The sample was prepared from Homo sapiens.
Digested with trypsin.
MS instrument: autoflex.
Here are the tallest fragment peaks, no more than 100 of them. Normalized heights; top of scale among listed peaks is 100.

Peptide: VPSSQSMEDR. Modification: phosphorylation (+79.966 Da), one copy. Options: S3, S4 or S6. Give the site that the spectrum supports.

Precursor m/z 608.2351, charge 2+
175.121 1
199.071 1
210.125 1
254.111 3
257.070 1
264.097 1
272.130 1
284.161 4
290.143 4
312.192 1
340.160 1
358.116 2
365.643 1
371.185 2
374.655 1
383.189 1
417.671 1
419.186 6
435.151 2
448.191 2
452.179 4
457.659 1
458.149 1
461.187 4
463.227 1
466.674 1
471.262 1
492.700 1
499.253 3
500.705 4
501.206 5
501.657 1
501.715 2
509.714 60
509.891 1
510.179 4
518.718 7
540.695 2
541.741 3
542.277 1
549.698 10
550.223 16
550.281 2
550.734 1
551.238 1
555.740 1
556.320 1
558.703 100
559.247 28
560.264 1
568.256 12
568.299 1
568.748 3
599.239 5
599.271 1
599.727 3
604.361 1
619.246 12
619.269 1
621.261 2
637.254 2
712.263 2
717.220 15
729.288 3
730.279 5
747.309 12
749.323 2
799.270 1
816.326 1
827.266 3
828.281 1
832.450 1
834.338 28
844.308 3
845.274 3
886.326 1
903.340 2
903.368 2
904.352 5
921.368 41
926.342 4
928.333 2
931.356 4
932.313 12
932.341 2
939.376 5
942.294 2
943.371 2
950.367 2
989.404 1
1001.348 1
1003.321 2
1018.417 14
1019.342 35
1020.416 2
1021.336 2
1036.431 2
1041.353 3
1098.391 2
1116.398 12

S6 carries the modification: VPSSQS(+79.97)MEDR. Looking at b5 at 499.253, y5 at 717.220 and y6 at 845.274, the match is with S6, not with S4. Ion(s) b3 at 284.161, y5 at 717.220 and y7 at 932.313: match for S6, no match for S3.

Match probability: 0.99
What each peak is: 175.121 -> y1; 290.143 -> y2; 419.186 -> y3; 550.223 -> y4; 717.220 -> y5; 845.274 -> y6; 932.313 -> y7; 1019.342 -> y8; 510.179 -> y8 2+; 1116.398 -> y9; 558.703 -> y9 2+; 284.161 -> b3; 371.185 -> b4; 499.253 -> b5; 926.342 -> b8; 1041.353 -> b9; 272.130 -> y2-H2O; 619.246 -> y5-H3PO4; 747.309 -> y6-H3PO4; 827.266 -> y6-H2O; 834.338 -> y7-H3PO4; 417.671 -> y7-H3PO4 2+; 457.659 -> y7-H2O 2+; 458.149 -> y7-NH3 2+; 921.368 -> y8-H3PO4; 1001.348 -> y8-H2O; 461.187 -> y8-H3PO4 2+; 501.657 -> y8-NH3 2+; 1018.417 -> y9-H3PO4; 1098.391 -> y9-H2O; 509.714 -> y9-H3PO4 2+; 549.698 -> y9-H2O 2+; 943.371 -> b9-H3PO4; 559.247 -> prec-H3PO4 2+; 599.239 -> prec-H2O 2+; 599.727 -> prec-NH3 2+